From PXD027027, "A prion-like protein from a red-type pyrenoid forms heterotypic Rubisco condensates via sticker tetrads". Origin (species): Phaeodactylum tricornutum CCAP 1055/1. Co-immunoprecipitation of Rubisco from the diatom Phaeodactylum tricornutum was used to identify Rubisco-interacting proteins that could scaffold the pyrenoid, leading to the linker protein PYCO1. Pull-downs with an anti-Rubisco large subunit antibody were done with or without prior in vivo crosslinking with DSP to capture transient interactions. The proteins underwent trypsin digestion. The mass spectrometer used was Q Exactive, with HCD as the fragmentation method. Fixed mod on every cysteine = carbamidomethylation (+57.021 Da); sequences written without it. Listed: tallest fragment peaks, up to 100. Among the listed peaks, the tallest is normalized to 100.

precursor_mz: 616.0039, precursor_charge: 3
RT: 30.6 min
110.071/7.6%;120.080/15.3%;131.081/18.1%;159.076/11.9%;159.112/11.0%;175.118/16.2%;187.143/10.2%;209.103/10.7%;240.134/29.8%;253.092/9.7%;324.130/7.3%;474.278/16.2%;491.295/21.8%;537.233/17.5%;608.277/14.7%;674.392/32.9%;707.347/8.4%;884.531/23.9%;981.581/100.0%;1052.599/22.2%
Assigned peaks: y1 +R at 175.118; y3 +WL at 474.278; y5 +SI at 674.392; y7 +PL at 884.531; y8 +P at 981.581; y8 2+ at 491.295; b2 +AS at 159.076; b3-H2O at 240.134; a2 at 131.081; int HA at 209.103; int DH at 253.092; int DHA at 324.130; immonium H at 110.071
Proposed peptide: ASVANVDHAPPLSIWLR
Probability: 90%
Mods: none; Calculated monoisotopic mass: 1844.9897 Da; Error: +0.1 ppm; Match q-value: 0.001; Residues whose order the peaks leave open: A1-S2, V3-A9, P11-L12, S13-I14, W15-L16